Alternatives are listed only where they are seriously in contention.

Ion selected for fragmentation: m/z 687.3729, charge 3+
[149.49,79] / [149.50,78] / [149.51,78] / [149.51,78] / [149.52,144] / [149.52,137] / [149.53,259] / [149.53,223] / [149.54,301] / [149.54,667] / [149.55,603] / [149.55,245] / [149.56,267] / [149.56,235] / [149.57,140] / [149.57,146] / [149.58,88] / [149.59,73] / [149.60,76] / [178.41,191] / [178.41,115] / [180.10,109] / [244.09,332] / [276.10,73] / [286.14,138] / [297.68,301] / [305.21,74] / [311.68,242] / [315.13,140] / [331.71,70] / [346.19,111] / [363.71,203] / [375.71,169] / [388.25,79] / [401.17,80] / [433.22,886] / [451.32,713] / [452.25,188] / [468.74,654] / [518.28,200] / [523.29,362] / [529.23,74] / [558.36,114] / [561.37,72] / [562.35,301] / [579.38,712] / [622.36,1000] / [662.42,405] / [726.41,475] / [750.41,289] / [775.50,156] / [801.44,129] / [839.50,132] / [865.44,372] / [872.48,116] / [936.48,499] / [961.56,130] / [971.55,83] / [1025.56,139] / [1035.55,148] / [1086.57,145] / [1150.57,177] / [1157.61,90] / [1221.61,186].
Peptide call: [+304.2071]-M[+15.9949]AVQDAVDALM[+15.9949]QK[+304.2071], high
Monoisotopic mass: 2059.0939 Da | Mass error: +1.4 ppm | Intensity explained: 51% | Backbone bonds with an ion: 12 of 12 | Order taken from the database: none
Peak assignments: {"286.14": "int(DAV)", "305.21": "whole tag", "315.13": "int(QDA)", "331.71": "y3-CH4SO 2+", "363.71": "y3 2+", "401.17": "int(DAVD)", "451.32": "y1", "452.25": "b1", "523.29": "b2", "558.36": "b3-CH4SO", "561.37": "y2-H2O", "562.35": "y2-NH3", "579.38": "y2", "622.36": "b3", "662.42": "y3-CH4SO", "726.41": "y3", "750.41": "b4", "775.50": "y4-CH4SO", "801.44": "b5-CH4SO", "839.50": "y4", "865.44": "b5", "872.48": "b6-CH4SO", "936.48": "b6", "961.56": "y6-CH4SO", "971.55": "b7-CH4SO", "1025.56": "y6", "1035.55": "b7", "1086.57": "b8-CH4SO", "1150.57": "b8", "1157.61": "b9-CH4SO", "1221.61": "b9"}

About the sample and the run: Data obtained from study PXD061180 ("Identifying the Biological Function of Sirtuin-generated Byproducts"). Organism of origin: Homo sapiens. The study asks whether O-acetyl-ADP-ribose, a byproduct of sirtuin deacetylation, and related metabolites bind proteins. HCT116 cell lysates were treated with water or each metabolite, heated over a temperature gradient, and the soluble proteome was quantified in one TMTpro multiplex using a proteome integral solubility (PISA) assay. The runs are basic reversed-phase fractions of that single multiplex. Sample conditions: strain: HCT116; material: cell lysate; extract: soluble fraction after 48-58 °C heat gradient; multiplexed treatments: water control, O-acetyl-ADP-ribose, ADP-ribose, nicotinamide, NAD, AMP (1 mM each). Enzymatic digestion was performed using trypsin. Peptides were fragmented with HCD and the spectra were recorded on Orbitrap Fusion Lumos.